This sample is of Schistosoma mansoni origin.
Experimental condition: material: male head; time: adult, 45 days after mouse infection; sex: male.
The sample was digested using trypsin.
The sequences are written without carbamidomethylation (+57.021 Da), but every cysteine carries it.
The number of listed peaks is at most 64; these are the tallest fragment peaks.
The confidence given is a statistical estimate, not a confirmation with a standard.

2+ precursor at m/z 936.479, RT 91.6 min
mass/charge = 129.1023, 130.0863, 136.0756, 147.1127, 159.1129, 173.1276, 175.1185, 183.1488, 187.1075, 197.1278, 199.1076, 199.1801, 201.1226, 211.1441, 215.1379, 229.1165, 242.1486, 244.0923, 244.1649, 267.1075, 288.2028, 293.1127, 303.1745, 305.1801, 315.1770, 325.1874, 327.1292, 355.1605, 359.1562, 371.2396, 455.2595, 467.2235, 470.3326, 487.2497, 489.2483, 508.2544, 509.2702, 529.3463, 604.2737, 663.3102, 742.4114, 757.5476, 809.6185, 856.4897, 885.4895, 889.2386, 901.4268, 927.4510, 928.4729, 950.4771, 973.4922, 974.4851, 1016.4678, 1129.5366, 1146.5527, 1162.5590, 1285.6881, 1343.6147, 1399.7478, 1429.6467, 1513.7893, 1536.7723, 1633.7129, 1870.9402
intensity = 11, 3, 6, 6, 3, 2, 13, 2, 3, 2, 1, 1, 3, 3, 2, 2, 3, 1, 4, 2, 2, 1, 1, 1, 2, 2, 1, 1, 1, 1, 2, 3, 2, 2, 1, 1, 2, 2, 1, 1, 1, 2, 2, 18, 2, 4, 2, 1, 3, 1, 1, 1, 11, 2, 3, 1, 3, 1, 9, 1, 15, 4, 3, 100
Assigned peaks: y1+ 175.12, y2+ 303.17, y4+ 529.35, y7+ 856.49, y11+ 1285.69, y13+ 1513.79, b2+ 187.11, b4+ 359.16, b9+ 901.43, b10+ 1016.47, b13+ 1343.61, y6-NH3+ 742.41, b13-H2O++ 663.31, a2+ 159.11, SAR internal 315.18
Candidate: SVGDVESARDPTELLQR (near certain)
Molecular formula: C77H130N24O30 | Matched intensity: 27% | Backbone bonds with an ion: 8 of 16 | Residues whose order the peaks leave open: S1-V2, G3-D4, V5-E6, S7-R9, P11-E13